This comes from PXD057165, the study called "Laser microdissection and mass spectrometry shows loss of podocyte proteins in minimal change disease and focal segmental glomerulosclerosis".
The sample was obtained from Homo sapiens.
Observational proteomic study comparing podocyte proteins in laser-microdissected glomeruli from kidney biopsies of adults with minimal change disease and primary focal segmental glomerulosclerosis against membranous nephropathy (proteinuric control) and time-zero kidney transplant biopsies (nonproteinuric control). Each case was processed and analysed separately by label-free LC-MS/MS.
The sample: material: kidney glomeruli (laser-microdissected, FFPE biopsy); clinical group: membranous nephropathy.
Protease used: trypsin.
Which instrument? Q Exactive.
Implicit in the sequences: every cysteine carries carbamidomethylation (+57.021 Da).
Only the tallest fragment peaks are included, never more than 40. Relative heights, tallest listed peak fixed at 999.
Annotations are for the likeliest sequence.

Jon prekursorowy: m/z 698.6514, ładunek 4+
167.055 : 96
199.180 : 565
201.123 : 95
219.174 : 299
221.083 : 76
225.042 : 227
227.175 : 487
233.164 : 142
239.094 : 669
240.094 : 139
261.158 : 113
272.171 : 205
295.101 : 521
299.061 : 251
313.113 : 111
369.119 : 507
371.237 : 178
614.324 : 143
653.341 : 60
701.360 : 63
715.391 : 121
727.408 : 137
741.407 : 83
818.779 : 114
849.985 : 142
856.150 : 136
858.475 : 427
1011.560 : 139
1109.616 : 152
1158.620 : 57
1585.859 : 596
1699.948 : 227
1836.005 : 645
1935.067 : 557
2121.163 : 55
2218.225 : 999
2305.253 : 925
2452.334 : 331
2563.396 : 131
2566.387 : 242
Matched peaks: none made
Putative peptide: none found
Observed mass: 2790.576 Da